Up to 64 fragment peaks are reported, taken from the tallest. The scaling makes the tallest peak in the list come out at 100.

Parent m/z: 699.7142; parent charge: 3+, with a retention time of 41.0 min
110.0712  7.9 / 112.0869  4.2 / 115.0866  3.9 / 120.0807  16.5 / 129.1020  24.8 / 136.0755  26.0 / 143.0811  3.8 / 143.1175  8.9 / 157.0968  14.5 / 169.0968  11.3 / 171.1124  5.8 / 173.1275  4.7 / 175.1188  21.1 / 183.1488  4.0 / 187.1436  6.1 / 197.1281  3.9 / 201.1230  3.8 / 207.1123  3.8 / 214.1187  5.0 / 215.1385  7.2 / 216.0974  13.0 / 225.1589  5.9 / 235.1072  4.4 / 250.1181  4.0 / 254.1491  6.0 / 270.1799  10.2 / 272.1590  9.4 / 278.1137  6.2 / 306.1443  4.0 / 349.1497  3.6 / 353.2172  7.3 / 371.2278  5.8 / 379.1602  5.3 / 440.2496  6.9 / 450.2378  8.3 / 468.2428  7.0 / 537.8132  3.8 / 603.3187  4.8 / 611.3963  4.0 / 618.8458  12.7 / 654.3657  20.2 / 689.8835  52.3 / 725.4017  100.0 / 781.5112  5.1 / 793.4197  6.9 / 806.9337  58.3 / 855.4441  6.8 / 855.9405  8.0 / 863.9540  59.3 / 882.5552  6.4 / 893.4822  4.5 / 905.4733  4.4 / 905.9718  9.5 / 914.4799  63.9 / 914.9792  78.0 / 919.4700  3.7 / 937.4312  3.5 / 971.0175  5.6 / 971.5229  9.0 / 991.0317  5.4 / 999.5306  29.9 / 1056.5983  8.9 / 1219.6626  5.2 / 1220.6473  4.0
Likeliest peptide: VGLTNYAAAYC(+71.04)TGLLLARR - likely, 75%
Measured neutral mass: 2096.121 Da
Peaks accounted for: 175.1188 (y1), 618.8458 (y10 2+), 654.3657 (y11 2+), 689.8835 (y12 2+), 725.4017 (y13 2+), 806.9337 (y14 2+), 863.9540 (y15 2+), 914.4799 (y16 2+), 971.0175 (y17 2+), 999.5306 (y18 2+), 157.0968 (b2), 270.1799 (b3), 371.2278 (b4), 611.3963 (y5-NH3), 882.5552 (y8-NH3), 1056.5983 (y9-NH3), 1219.6626 (y10-NH3), 855.4441 (y15-NH3 2+), 905.4733 (y16-H2O 2+), 905.9718 (y16-NH3 2+), 353.2172 (b4-H2O), 468.2428 (b5-NH3), 129.1020 (a2), 115.0866 (int. AA-CO), 143.0811 (int. AA), 143.1175 (int. GL-CO), 171.1124 (int. GL), 187.1436 (int. LT-CO), 197.1281 (int. LT-H2O), 207.1123 (int. YA-CO), 214.1187 (int. AAA), 215.1385 (int. LT), 216.0974 (int. TN), 235.1072 (int. YA), 250.1181 (int. NY-CO), 254.1491 (int. GLT-H2O), 272.1590 (int. GLT), 278.1137 (int. NY), 306.1443 (int. YAA), 349.1497 (int. NYA), 379.1602 (int. TNY), 112.0869 (immonium R-NH3), 136.0755 (immonium Y), 855.9405 (y15-NH3 2+ isotope), 914.9792 (y16 2+ isotope), 971.5229 (y17 2+ isotope)

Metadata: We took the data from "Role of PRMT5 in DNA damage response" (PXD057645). The specimen is from Homo sapiens. Protein reduced with 5 mM TCEP, alkylated with 50 mM iodoacetamide, trypsin digested (1:50, 16 h, 37 °C), C18 desalted, resuspended in 2% acetonitrile/0.1% formic acid; LC-MS/MS on Orbitrap Exploris 240. The protease used was trypsin. Instrument: Orbitrap Exploris 240, HCD.